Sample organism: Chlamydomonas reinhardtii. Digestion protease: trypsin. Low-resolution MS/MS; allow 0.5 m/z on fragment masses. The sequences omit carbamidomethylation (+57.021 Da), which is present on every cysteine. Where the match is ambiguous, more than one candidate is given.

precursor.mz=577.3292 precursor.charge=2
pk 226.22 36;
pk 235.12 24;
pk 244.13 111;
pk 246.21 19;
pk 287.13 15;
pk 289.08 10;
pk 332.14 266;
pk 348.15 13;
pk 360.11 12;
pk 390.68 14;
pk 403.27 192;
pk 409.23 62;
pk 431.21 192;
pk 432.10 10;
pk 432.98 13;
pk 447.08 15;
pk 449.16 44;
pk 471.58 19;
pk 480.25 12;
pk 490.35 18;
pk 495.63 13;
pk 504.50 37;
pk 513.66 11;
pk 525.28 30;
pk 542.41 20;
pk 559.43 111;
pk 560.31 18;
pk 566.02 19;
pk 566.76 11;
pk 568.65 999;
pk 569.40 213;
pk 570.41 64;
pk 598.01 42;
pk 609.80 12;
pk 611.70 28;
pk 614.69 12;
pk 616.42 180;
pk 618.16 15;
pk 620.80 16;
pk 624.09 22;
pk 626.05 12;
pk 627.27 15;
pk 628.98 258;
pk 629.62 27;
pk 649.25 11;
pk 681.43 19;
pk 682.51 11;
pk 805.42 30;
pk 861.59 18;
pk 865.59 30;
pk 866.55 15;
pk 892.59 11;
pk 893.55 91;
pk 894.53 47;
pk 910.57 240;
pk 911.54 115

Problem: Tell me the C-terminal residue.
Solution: Lysine, i.e. K.

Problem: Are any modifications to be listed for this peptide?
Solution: No modifications to list.

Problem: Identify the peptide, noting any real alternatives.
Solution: QCAIRPAIPK [0.99]

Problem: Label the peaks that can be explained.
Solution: y2-H2O at 226.22, y2 at 244.13, a3 at 332.14, y5 at 525.28, p-H2O(2+) at 568.65, y8 at 865.59, y8 13C at 866.55, b8-NH3 at 893.55, b8-NH3 13C at 894.53, b8 at 910.57, b8 13C at 911.54

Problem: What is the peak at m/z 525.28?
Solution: The annotation at m/z 525.28 is y5, which stands for the last 5 residues (PAIPK), charge 1+.